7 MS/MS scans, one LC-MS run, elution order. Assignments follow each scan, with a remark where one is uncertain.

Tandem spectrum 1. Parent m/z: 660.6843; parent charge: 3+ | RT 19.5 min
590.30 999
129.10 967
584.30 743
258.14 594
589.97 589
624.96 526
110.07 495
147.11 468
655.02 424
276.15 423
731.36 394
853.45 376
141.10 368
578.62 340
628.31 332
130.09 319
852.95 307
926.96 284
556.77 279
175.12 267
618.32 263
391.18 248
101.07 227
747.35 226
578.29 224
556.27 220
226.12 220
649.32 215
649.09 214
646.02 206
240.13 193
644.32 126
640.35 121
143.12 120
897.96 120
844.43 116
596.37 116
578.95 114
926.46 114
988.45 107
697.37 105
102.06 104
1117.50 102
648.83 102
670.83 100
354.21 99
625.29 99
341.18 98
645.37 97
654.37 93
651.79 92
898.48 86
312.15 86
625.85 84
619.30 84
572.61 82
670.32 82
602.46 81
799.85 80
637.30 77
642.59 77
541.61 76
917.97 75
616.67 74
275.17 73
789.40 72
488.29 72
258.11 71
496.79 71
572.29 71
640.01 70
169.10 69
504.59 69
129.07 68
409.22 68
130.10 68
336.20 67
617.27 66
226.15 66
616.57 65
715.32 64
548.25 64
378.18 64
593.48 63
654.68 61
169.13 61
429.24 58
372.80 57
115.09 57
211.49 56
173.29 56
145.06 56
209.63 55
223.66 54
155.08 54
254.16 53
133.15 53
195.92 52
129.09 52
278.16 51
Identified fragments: {"147.11": "y1 +K", "276.15": "y2 +E", "391.18": "y3 +D", "644.32": "y6 +GPV", "731.36": "y7 +S", "988.45": "y9 +EQ", "1117.50": "y10 +E", "926.46": "y16^2", "226.15": "b2 +KP", "354.21": "b3 +Q", "496.79": "b8^2", "697.37": "b12^2", "852.95": "b15^2 +PVD", "129.10": "y1-H2O", "130.09": "y1-NH3", "258.14": "y2-H2O", "917.97": "y16-NH3^2", "336.20": "b3-H2O", "169.10": "b3-NH3^2", "488.29": "b8-NH3^2", "844.43": "b15-NH3^2", "654.68": "parent-H2O^3", "655.02": "parent-NH3^3", "312.15": "internal PVD", "341.18": "internal SGPV", "101.07": "immonium Q", "102.06": "immonium E", "853.45": "b15^2 13C"}
Peptide call: KPQKPVK(+57.02)EEQSGPVDEK
Confidence: 35%
Not ruled out: KPQK(+57.02)PVKEEQSGPVDEK (prob. 35%); anything else (prob. 30%)
Same sequence; the site is what is uncertain.

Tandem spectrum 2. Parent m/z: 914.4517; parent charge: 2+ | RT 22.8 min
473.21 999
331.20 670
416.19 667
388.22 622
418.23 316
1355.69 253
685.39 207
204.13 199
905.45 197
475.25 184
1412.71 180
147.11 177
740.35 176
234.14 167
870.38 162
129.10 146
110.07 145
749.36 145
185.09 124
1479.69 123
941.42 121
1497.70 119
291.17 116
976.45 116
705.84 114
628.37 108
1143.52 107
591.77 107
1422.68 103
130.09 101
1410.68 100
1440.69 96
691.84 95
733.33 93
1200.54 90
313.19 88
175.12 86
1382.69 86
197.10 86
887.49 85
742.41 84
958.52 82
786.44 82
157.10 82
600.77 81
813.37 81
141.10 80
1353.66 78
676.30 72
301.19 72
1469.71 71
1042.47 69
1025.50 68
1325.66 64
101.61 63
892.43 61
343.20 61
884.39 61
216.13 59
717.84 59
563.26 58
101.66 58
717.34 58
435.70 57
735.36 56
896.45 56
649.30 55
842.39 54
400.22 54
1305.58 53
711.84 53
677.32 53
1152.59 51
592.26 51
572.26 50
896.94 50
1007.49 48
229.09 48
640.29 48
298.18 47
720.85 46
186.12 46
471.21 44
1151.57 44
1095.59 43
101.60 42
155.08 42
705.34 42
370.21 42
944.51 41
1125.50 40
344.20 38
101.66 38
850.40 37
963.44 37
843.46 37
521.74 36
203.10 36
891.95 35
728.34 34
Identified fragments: {"147.11": "y1 +K", "234.14": "y2 +S", "331.20": "y3 +P", "418.23": "y4 +S", "628.37": "y6 +PL", "685.39": "y7 +G", "786.44": "y8 +T", "887.49": "y9 +T", "958.52": "y10 +A", "1095.59": "y11 +H", "1355.69": "y13 +PY", "473.21": "b4", "733.33": "b6 +PY", "870.38": "b7 +H", "941.42": "b8 +A", "471.21": "b8^2", "1042.47": "b9 +T", "521.74": "b9^2", "1143.52": "b10 +T", "572.26": "b10^2", "1200.54": "b11 +G", "600.77": "b11^2", "649.30": "b12^2 +P", "1410.68": "b13 +L", "705.84": "b13^2", "1497.70": "b14 +S", "749.36": "b14^2", "129.10": "y1-H2O", "130.09": "y1-NH3", "216.13": "y2-H2O", "313.19": "y3-H2O", "400.22": "y4-H2O", "197.10": "b2-NH3", "1125.50": "b10-H2O", "563.26": "b10-H2O^2", "591.77": "b11-H2O^2", "592.26": "b11-NH3^2", "640.29": "b12-H2O^2", "1479.69": "b14-H2O", "740.35": "b14-H2O^2", "705.34": "a6", "842.39": "a7", "1382.69": "a13", "1469.71": "a14", "905.45": "parent-H2O^2", "155.08": "internal GP", "157.10": "internal SP-CO", "185.09": "internal SP", "203.10": "internal TT", "298.18": "internal PLS", "416.19": "internal RSD(+57.02)", "110.07": "immonium H"}
Peptide call: GRSD(+57.02)PYHATTGPLSPSK
Confidence: 35%
Not ruled out: GRSDPYH(+57.02)ATTGPLSPSK (prob. 25%); anything else (prob. 40%)
Same sequence; the site is what is uncertain.

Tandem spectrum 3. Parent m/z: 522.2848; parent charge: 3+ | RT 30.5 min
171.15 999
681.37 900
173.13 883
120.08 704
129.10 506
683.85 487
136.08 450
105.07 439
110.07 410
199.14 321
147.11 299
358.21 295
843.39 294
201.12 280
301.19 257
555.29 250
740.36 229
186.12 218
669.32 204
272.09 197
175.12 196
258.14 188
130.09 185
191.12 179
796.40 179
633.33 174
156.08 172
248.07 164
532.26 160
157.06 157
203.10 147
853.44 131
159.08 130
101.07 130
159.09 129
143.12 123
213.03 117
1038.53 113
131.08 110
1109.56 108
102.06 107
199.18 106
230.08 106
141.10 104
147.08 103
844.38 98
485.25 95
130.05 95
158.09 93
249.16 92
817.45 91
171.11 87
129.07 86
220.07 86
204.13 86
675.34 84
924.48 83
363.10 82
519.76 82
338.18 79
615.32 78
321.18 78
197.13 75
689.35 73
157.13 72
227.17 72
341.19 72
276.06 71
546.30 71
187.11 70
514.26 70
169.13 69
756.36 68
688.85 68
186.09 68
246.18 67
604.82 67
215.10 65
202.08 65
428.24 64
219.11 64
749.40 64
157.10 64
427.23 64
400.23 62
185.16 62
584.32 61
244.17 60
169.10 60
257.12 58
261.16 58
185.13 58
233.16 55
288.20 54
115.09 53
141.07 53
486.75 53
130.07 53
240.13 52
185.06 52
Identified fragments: {"156.08": "y1 +H", "669.32": "y4 +H(+57.02)RY", "740.36": "y5 +A", "853.44": "y6 +L", "427.23": "y6^2", "924.48": "y7 +A", "1038.53": "y8 +N", "519.76": "y8^2", "1109.56": "y9 +A", "555.29": "y9^2", "604.82": "y10^2 +V", "633.33": "y11^2 +G", "683.85": "y12^2 +T", "199.14": "b2 +VV", "675.34": "y12-NH3^2", "171.15": "a2", "240.13": "internal VTG-H2O", "257.12": "internal ANA", "258.14": "internal VTG", "110.07": "immonium H", "136.08": "immonium Y"}
Peptide call: VVTGVANALAH(+57.02)RYH
Confidence: 30%
Not ruled out: VVTGVANALAHRYH(+57.02) (prob. 20%); anything else (prob. 50%)
Same sequence; the site is what is uncertain.

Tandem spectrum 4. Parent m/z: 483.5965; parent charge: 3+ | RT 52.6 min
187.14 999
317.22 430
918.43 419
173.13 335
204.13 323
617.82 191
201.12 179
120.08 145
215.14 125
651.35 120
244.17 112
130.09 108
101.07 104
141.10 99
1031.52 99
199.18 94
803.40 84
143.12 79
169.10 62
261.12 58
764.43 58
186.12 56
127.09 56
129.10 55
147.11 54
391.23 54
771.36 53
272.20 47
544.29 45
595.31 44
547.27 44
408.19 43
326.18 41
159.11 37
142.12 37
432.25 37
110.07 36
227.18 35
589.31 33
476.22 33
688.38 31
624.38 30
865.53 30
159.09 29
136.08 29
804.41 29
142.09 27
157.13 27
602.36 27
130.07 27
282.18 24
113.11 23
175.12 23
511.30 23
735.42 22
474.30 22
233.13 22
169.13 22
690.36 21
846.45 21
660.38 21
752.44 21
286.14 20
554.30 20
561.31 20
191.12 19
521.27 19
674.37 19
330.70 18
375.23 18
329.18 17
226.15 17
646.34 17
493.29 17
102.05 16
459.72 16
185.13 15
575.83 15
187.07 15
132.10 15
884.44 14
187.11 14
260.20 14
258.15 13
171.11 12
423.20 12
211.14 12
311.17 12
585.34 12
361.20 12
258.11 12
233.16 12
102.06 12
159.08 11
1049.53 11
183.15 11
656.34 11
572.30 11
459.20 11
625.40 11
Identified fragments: {"204.13": "y1 +K(+57.02)", "317.22": "y2 +L", "159.11": "y2^2", "432.25": "y3 +D", "547.27": "y4 +D", "646.34": "y5 +V", "544.29": "y9^2", "617.82": "y10^2 +F", "674.37": "y11^2 +L", "215.14": "b2 +TL", "690.36": "b6", "186.12": "y1-H2O", "187.11": "y1-NH3", "187.14": "a2", "361.20": "internal FGR", "120.08": "immonium F"}
Peptide call: TLFGRDLVDDLK(+57.02)
Confidence: 40%
Not ruled out: TLFGRDLVDD(+57.02)LK (prob. 25%); TLFGRDLVD(+57.02)DLK (prob. 5%); anything else (prob. 30%)
Same sequence; the site is what is uncertain.

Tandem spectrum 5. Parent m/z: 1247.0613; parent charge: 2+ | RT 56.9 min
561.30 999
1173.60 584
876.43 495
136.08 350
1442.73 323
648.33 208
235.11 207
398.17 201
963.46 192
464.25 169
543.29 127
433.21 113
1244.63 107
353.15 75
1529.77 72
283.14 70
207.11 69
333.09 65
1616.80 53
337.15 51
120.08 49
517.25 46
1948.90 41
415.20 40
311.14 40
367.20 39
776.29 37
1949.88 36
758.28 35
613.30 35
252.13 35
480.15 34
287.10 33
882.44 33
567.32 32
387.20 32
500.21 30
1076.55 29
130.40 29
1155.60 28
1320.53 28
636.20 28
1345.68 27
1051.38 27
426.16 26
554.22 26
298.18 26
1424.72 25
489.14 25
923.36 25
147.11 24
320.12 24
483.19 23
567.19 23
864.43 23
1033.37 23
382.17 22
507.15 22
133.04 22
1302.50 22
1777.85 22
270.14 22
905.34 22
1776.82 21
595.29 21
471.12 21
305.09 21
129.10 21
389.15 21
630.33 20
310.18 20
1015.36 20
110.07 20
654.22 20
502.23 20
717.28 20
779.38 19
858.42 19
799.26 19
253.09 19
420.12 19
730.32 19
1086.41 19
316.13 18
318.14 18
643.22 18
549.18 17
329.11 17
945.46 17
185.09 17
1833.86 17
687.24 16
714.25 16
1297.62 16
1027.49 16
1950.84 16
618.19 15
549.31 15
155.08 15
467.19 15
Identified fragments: {"147.11": "y1 +K", "310.18": "y2 +Y", "367.20": "y3 +G", "464.25": "y4 +P", "561.30": "y5 +P", "648.33": "y6 +S", "779.38": "y7 +M", "876.43": "y8 +P", "963.46": "y9 +S", "1076.55": "y10 +L", "1173.60": "y11 +P", "1244.63": "y12 +A", "1345.68": "y13 +T", "1442.73": "y14 +P", "1529.77": "y15 +S", "1616.80": "y16 +S", "1776.82": "y17 +C(+57.02)", "1833.86": "y18 +G", "235.11": "b2 +YA", "398.17": "b3 +Y", "717.28": "b6 +FN(+0.98)G", "1051.38": "b9 +C(+57.02)SS", "1320.53": "b12 +PTA", "129.10": "y1-H2O", "630.33": "y6-H2O", "858.42": "y8-H2O", "945.46": "y9-H2O", "1155.60": "y11-H2O", "1424.72": "y14-H2O", "1033.37": "b9-H2O", "1302.50": "b12-H2O", "207.11": "a2", "155.08": "internal PG", "185.09": "internal SP", "252.13": "internal PPG", "270.14": "internal PTA", "283.14": "internal YF-CO", "298.18": "internal PLS", "305.09": "internal GC(+57.02)S", "311.14": "internal YF", "316.13": "internal SPM", "318.14": "internal PGY", "320.12": "internal FN(+0.98)G", "333.09": "internal N(+0.98)GC(+57.02)", "382.17": "internal AYF", "415.20": "internal PPGY", "420.12": "internal N(+0.98)GC(+57.02)S", "480.15": "internal FN(+0.98)GC(+57.02)", "483.19": "internal YFN(+0.98)G", "613.30": "internal PLSPMS", "120.08": "immonium F", "133.04": "immonium C(cam)", "136.08": "immonium Y"}
Peptide call: YAYFN(+0.98)GC(+57.02)SSPTAPLSPMSPPGYK
Confidence: 98%
Chemical formula: C113H161N25O35S2

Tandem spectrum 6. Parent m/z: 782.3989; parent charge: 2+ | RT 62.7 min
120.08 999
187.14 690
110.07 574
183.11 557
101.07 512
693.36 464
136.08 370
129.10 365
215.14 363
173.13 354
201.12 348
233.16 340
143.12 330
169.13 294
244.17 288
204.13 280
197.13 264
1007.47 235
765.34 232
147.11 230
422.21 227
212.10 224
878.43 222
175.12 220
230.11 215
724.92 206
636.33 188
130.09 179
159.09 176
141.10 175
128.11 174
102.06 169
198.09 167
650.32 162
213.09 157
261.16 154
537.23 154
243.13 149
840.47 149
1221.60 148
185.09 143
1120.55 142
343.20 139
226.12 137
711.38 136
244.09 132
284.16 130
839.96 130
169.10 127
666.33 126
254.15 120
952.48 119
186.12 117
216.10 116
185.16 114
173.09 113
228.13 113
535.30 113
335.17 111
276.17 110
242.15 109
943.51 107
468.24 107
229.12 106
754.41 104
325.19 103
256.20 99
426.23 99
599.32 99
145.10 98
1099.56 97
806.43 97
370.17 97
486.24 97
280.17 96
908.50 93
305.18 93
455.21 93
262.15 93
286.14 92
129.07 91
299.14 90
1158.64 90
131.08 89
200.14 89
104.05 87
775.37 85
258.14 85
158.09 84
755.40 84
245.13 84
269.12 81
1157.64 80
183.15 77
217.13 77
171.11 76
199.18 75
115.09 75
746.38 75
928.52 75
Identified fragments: {"147.11": "y1 +K", "335.17": "y2 +M(+57.02)", "422.21": "y3 +S", "537.23": "y4 +D", "650.32": "y5 +L", "765.34": "y6 +D", "878.43": "y7 +I", "1007.47": "y8 +E", "1120.55": "y9 +L", "1221.60": "y10 +T", "215.14": "b2 +TL", "343.20": "b3 +Q", "129.10": "y1-H2O", "130.09": "y1-NH3", "666.33": "y11-H2O^2", "197.13": "b2-H2O", "325.19": "b3-H2O", "426.23": "b4-H2O", "187.14": "a2", "101.07": "immonium Q", "102.06": "immonium E", "104.05": "immonium M"}
Peptide call: TLQTLEIDLDSM(+57.02)K
Confidence: 75%
Not ruled out: anything else (prob. 25%)

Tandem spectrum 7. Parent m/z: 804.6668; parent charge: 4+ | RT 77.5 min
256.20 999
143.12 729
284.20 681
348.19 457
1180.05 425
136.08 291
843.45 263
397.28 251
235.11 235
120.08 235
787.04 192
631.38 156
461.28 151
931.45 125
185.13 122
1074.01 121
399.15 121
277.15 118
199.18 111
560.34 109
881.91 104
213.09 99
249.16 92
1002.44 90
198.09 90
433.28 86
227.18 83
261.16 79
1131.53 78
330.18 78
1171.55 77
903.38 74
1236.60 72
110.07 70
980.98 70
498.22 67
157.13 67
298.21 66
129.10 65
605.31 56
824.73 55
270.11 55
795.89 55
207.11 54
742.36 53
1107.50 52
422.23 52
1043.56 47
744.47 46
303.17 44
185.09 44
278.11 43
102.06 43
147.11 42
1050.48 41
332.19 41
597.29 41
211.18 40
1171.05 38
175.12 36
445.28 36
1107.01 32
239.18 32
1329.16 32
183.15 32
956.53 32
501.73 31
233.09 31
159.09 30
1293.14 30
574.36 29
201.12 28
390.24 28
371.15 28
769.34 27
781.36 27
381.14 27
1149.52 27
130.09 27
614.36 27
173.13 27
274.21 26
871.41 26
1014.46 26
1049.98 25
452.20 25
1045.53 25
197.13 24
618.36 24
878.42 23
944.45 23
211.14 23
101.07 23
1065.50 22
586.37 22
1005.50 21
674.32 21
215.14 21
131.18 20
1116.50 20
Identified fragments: {"147.11": "y1 +K", "261.16": "y2 +N", "332.19": "y3 +A", "445.28": "y4 +L", "605.31": "y5 +C(+57.02)", "742.36": "y6 +H", "871.41": "y7 +E", "795.89": "y13^2", "881.91": "y15^2 +GD", "931.45": "y16^2 +V", "980.98": "y17^2 +V", "1074.01": "y19^2 +GE", "1131.53": "y20^2 +D", "1180.05": "y21^2 +P", "787.04": "y21^3", "1236.60": "y22^2 +L", "824.73": "y22^3", "1293.14": "y23^2 +I", "284.20": "b2 +(+57.02)-LL", "397.28": "b3 +I", "560.34": "b4 +Y", "631.38": "b5 +A", "744.47": "b6 +I", "129.10": "y1-H2O", "130.09": "y1-NH3", "1065.50": "y19-NH3^2", "1171.05": "y21-H2O^2", "1171.55": "y21-NH3^2", "143.12": "a1", "256.20": "a2", "157.13": "internal AI-CO", "183.15": "internal LP-CO", "185.09": "internal PD-CO", "185.13": "internal AI", "199.18": "internal LI-CO", "207.11": "internal YA-CO", "211.14": "internal LP", "213.09": "internal PD", "227.18": "internal LI", "235.11": "internal YA", "249.16": "internal IY-CO", "270.11": "internal PDG", "277.15": "internal IY", "298.21": "internal AIL", "348.19": "internal IYA", "390.24": "internal LIY", "399.15": "internal PDGE", "461.28": "internal LIYA", "498.22": "internal PDGEV", "597.29": "internal PDGEVV", "102.06": "immonium E", "110.07": "immonium H", "136.08": "immonium Y"}
Peptide call: (+57.02)-LLIYAILPDGEVVGDSARYEIEHC(+57.02)LANK
Confidence: 70%
Not ruled out: anything else (prob. 30%)

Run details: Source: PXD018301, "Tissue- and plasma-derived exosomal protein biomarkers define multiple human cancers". The study covers Homo sapiens and Mus musculus. Conditions of this sample: strain: 4T1 (breast cancer cell line); material: exosomes from cell culture supernatant; extract: sequential ultracentrifugation, tryptic digest. Enzyme used for proteolysis: trypsin. For these spectra the fragmentation method was HCD.